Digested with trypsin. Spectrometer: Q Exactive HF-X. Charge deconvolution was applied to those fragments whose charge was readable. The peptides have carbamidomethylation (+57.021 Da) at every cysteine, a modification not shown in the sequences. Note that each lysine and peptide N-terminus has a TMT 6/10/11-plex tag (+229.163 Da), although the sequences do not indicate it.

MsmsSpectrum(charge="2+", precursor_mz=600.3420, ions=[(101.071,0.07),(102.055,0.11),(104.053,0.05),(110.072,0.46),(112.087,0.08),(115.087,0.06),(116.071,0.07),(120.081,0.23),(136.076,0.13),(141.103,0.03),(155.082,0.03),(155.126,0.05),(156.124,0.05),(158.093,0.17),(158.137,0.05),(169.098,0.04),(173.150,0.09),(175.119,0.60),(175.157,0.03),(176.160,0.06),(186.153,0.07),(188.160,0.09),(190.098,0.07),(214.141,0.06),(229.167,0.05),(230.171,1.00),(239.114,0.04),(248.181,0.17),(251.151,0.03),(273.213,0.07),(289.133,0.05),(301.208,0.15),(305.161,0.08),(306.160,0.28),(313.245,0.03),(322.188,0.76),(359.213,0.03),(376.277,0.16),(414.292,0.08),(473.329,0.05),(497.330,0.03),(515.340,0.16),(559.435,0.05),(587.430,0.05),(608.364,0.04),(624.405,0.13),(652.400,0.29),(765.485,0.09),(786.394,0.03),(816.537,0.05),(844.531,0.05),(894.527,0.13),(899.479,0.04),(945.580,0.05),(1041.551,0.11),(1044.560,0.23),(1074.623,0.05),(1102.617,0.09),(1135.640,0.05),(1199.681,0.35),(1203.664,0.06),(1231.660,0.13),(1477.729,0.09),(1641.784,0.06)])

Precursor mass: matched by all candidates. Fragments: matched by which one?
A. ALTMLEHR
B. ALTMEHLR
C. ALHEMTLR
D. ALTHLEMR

Candidate D. How many b and y ions does each candidate match? 6 for A, 6 for B, 5 for C and 10 for D.

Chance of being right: 99%
Fragment assignments: 102.055 (Imm-E) | 104.053 (Imm-M) | 110.072 (Imm-H) | 112.087 (Imm-R-NH3) | 158.093 (y1-NH3) | 175.119 (y1) | 230.171 (tag ion) | 273.213 (a1) | 289.133 (y2-NH3) | 301.208 (b1) | 306.160 (y2) | 414.292 (b2) | 497.330 (b3-H2O) | 515.340 (b3) | 624.405 (a4) | 652.400 (b4) | 765.485 (b5) | 786.394 (y6) | 894.527 (b6) | 899.479 (y7) | 1199.681 (p)